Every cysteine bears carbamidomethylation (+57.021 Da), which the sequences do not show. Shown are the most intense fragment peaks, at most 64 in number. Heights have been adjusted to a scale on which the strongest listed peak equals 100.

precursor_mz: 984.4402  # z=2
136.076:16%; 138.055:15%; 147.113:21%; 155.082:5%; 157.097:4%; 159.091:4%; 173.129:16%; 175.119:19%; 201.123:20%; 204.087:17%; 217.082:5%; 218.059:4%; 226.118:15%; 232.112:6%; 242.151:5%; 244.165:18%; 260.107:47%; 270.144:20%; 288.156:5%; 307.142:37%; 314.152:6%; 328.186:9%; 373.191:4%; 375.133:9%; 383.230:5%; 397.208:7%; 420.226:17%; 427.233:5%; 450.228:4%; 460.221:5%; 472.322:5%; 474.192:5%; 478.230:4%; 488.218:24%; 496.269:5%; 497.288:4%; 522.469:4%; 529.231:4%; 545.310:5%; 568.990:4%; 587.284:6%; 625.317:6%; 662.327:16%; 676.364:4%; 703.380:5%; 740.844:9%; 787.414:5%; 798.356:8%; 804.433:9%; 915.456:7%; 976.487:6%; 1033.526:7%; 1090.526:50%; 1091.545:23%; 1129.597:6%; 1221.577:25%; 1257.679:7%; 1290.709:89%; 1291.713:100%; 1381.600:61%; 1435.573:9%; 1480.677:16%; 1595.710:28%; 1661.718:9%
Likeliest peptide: CVLDVCMGGGDRDILCK (confidence 0.99)
Mods: only the fixed ones
Elemental formula: C78H134N24O27S4
Calculated mass: 1966.8733 Da
Share of listed intensity explained: 45%
Bonds covered: 13 of 16
Observed mass: 1966.866 Da
Ion assignments: {"y(1)": 147.113, "y(2)": 307.142, "y(3)": 420.226, "y(6)": 804.433, "y(8)": 976.487, "y(9)": 1033.526, "y(10)": 1090.526, "y(11)": 1221.577, "y(12)": 1381.600, "y(13)": 1480.677, "y(13)++": 740.844, "y(14)": 1595.710, "y(14)++": 798.356, "b(2)": 260.107, "b(3)": 373.191, "b(4)": 488.218, "b(5)": 587.284, "b(13)": 1435.573, "b(15)": 1661.718, "y(6)-NH3": 787.414, "a(2)": 232.112, "a(4)": 460.221, "int(VLD)": 328.186, "int(DVC)": 375.133}

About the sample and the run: The origin of the sample is Homo sapiens. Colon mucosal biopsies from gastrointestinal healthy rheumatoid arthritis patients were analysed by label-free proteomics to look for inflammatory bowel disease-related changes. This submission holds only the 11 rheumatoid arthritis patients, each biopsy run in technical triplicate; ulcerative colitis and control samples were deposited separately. Sample conditions: material: colon mucosa biopsy; clinical group: rheumatoid arthritis, gastrointestinal healthy; method: label-free LC-MS/MS, Q Exactive Plus, positive DDA. Fragmented using HCD.